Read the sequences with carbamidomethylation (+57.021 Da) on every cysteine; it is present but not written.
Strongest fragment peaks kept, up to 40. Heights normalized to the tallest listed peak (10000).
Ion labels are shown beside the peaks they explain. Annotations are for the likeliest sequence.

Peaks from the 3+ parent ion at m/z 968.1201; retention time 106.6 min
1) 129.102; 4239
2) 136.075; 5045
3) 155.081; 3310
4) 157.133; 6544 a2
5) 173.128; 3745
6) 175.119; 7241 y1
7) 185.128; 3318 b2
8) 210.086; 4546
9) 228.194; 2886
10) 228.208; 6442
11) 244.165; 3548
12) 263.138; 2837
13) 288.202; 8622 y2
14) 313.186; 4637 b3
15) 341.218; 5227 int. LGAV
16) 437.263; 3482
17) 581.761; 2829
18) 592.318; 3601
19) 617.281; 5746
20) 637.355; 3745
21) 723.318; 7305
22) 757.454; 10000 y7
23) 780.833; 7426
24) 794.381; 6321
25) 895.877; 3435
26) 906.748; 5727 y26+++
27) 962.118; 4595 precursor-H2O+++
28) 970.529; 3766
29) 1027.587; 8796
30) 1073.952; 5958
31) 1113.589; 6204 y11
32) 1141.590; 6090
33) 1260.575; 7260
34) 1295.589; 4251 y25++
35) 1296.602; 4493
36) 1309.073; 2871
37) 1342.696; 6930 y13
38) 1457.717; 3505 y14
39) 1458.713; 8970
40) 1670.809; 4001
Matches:
1. ALQAGQLENQAAPDDTQGSPDLGAVELR plus a calcium ion in place of two protons (+37.947 Da), site not determined (confidence 0.40)
2. another sequence or form (confidence 0.60)
Measured neutral mass: 2901.338 Da

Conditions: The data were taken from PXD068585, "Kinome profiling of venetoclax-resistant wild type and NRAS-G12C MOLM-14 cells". The biological material was derived from Homo sapiens. Recorded for this sample: strain: MOLM-14; material: cells; genotype: NRAS G12C; extract: multiplexed kinase inhibitor bead enrichment. Digested with trypsin. Acquisition: HCD on Q Exactive HF.